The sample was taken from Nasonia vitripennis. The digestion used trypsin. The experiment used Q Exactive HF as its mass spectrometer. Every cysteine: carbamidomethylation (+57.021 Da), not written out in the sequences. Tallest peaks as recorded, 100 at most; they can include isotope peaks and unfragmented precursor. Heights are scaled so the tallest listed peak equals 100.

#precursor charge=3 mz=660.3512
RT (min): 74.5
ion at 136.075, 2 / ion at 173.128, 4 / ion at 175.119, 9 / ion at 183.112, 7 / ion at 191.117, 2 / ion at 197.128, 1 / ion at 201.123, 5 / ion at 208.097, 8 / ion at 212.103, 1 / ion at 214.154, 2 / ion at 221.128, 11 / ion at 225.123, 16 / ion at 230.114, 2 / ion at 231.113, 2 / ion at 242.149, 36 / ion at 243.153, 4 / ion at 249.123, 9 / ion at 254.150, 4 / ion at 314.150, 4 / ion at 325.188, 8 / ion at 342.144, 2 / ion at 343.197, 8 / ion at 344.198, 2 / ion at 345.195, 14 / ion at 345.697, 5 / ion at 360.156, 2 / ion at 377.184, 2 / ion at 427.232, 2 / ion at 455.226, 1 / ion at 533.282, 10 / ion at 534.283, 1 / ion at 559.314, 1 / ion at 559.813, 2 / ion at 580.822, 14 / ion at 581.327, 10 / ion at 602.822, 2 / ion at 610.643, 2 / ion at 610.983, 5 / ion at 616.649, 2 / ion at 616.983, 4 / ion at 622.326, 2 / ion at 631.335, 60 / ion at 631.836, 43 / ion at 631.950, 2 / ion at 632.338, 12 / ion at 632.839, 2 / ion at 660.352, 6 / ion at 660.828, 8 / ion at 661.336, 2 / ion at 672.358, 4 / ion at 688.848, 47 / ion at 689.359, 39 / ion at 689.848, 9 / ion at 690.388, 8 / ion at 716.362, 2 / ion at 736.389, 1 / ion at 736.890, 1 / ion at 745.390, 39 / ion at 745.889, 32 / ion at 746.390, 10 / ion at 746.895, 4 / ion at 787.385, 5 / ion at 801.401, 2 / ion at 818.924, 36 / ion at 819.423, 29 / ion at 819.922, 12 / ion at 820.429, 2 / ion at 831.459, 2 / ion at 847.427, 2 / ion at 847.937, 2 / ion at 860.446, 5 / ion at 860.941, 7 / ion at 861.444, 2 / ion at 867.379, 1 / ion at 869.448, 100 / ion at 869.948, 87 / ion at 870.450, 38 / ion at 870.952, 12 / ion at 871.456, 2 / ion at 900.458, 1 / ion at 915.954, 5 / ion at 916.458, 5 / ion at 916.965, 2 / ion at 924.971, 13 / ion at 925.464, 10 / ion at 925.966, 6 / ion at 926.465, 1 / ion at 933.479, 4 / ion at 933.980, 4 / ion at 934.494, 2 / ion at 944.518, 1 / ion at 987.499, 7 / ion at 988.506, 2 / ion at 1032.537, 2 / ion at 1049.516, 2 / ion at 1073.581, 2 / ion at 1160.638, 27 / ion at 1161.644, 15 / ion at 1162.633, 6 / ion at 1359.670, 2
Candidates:
1. LQTFLDGSLSIDRPNFR (99%)
Modified residues: none
Monoisotopic mass: 1978.0272 Da
Error: +2.3 ppm
Share of listed intensity explained: 79%
Cleavages seen: 11 of 16
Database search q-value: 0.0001
Species: Nasonia vitripennis
Observed mass: 1978.032 Da
Residues whose order the peaks leave open: L9-D12, P14-F16
Assignments: 175.119 y1 | 533.282 y4 | 345.195 y5^2 | 559.314 y9^2 | 602.822 y10^2 | 631.335 y11^2 | 688.848 y12^2 | 745.390 y13^2 | 818.924 y14^2 | 869.448 y15^2 | 933.479 y16^2 | 242.149 b2 | 343.197 b3 | 672.358 y5-NH3 | 787.385 y6-NH3 | 900.458 y7-NH3 | 987.499 y8-NH3 | 622.326 y11-H2O^2 | 1359.670 y12-NH3 | 736.389 y13-H2O^2 | 860.446 y15-H2O^2 | 860.941 y15-NH3^2 | 924.971 y16-NH3^2 | 225.123 b2-NH3 | 325.188 b3-H2O | 214.154 a2 | 660.352 precursor^3 | 173.128 internal-SL-CO | 183.112 internal-SL-H2O | 201.123 internal-SL | 212.103 internal-PN | 221.128 internal-TF-CO | 230.114 internal-QT | 231.113 internal-TF-H2O | 249.123 internal-TF | 377.184 internal-QTF | 243.153 b2 M+1 | 344.198 b3 M+1 | 345.697 y5^2 M+1 | 534.283 y4 M+1 | 559.813 y9^2 M+1 | 631.836 y11^2 M+1 | 632.338 y11^2 M+2 | 632.839 y11^2 M+3 | 736.890 y13-H2O^2 M+1 | 745.889 y13^2 M+1 | 746.390 y13^2 M+2 | 746.895 y13^2 M+3 | 819.423 y14^2 M+1 | 819.922 y14^2 M+2 | 820.429 y14^2 M+3 | 861.444 y15-NH3^2 M+1 | 869.948 y15^2 M+1 | 870.450 y15^2 M+2 | 870.952 y15^2 M+3 | 925.464 y16-NH3^2 M+1 | 925.966 y16-NH3^2 M+2 | 926.465 y16-NH3^2 M+3 | 933.980 y16^2 M+1 | 988.506 y8-NH3 M+1